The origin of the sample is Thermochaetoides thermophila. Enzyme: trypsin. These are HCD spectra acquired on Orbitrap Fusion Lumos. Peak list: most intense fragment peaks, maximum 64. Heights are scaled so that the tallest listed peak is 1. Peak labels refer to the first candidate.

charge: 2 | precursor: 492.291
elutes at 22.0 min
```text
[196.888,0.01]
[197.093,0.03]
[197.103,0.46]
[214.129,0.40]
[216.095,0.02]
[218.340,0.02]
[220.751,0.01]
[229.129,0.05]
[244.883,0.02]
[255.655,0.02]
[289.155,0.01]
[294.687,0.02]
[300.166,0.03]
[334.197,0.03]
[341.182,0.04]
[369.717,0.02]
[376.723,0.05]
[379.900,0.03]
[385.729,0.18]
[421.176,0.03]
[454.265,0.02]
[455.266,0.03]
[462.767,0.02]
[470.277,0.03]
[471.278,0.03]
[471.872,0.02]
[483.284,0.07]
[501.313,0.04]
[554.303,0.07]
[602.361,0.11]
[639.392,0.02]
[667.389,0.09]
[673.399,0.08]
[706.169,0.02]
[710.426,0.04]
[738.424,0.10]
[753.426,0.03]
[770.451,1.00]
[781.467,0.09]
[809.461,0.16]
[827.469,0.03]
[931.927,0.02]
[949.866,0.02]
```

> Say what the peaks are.
y(5) = 501.313, y(6) = 602.361, y(7) = 673.399, y(8) = 770.451, y(8)++ = 385.729, b(2) = 214.129, b(6) = 554.303, b(7) = 667.389, b(7)++ = 334.197, b(8) = 738.424, b(8)++ = 369.717, b(9) = 809.461, y(2)-NH3 = 229.129, y(3)-NH3 = 300.166, y(8)-NH3 = 753.426, y(8)-H2O++ = 376.723, y(9)-NH3++ = 455.266, b(2)-NH3 = 197.103, a(7) = 639.392, a(8) = 710.426, a(9) = 781.467, precursor-H2O++ = 483.284, int PATA = 341.182, int PATAL = 454.265

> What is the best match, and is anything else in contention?
GRPATALAAR [99%]

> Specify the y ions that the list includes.
y5, y6, y7 and y8.

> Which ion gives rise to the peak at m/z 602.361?
For m/z 602.361, the assignment is y(6): the last 6 residues (TALAAR), charge 1+.

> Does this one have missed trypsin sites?
Count: 0.